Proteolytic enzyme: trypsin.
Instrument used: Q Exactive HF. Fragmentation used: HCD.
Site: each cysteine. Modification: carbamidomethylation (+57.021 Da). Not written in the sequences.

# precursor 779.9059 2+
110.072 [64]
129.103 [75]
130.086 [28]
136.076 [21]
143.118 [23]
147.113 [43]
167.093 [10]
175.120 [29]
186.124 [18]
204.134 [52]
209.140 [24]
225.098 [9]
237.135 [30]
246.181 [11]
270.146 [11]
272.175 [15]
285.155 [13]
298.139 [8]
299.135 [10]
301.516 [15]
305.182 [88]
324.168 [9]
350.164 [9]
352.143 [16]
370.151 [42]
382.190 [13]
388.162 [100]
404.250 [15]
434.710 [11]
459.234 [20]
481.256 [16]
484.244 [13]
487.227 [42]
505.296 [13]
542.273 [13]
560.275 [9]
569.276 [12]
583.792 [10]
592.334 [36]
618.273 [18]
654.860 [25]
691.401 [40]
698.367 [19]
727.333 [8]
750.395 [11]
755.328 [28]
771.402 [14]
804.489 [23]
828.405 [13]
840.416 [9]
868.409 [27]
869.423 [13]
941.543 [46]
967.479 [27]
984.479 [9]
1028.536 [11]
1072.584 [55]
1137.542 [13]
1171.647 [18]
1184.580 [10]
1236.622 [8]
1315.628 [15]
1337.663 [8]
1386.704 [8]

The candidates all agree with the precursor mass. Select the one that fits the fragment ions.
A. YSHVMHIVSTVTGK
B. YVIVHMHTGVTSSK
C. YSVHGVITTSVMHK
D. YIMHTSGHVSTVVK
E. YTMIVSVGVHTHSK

A - YSHVMHIVSTVTGK.

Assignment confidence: 99%
Ion assignments: 110.072: imm. H; 129.103: y1-H2O+; 130.086: y1-NH3+; 136.076: imm. Y; 147.113: y1+; 186.124: y2-H2O+; 204.134: y2+; 209.140: int. HV-CO; 225.098: int. SH; 237.135: int. HV; 305.182: y3+; 324.168: int. SHV; 370.151: b3-H2O+; 382.190: int. MHI; 388.162: b3+; 404.250: y4+; 434.710: b7++; 459.234: a4+; 481.256: int. VMHI; 484.244: b8++; 487.227: b4+; 505.296: y5+; 569.276: b10-H2O++; 592.334: y6+; 618.273: b5+; 654.860: y12++; 691.401: y7+; 698.367: y13++; 727.333: a6+; 755.328: b6+; 771.402: p-NH3++; 804.489: y8+; 840.416: a7+; 868.409: b7+; 941.543: y9+; 967.479: b8+; 1072.584: y10+; 1137.542: b10-H2O+; 1171.647: y11+; 1236.622: b11-H2O+; 1337.663: b12-H2O+